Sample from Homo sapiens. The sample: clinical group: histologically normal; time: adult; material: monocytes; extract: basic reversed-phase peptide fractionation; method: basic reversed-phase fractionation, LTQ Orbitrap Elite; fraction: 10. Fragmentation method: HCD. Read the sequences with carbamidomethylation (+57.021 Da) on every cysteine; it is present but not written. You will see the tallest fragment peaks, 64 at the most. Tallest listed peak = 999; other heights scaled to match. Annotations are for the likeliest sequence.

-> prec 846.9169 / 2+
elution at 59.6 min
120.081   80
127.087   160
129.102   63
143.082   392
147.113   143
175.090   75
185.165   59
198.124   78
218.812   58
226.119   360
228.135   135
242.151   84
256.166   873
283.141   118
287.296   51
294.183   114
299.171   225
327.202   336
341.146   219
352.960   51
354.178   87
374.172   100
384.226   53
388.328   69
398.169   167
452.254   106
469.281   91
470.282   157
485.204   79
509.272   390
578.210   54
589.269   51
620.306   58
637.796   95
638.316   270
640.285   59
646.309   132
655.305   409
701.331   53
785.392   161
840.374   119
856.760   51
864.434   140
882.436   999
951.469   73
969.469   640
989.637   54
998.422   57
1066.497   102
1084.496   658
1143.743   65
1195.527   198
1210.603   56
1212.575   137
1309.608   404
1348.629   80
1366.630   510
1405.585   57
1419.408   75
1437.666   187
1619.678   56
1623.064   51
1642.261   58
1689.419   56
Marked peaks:
ion	m/z
imm(F)	120.081
y1-H2O	129.102
b1	143.082
y1	147.113
int. PQ-CO	198.124
int. PQ	226.119
int. IAG	242.151
b2	256.166
int. GPQ	283.141
y2	294.183
b3	327.202
int. PQD	341.146
int. AGPQ	354.178
int. PFE	374.172
b4	384.226
int. GPQD	398.169
y4	452.254
y5	509.272
y6-H2O	620.306
y6	638.316
y12-H2O 2+	646.309
y12 2+	655.305
y8-H2O	864.434
y8	882.436
y9	969.469
y10	1084.496
y11-NH3	1195.527
y12	1309.608
y13-H2O	1348.629
y13	1366.630
y14	1437.666
First choice: [Carbamyl]-VIAGPQDSPFEGGTFK
ID confidence: confident, 99%
Modifications: carbamylation on the N-terminus
Elemental formula: C76H113N19O25
Calculated monoisotopic mass: 1691.8155 Da
Matched intensity: 75%
Protein's organism: Homo sapiens
Observed mass: 1691.819 Da
Residues the ladder does not order: P5-Q6, P9-F10, G13-T14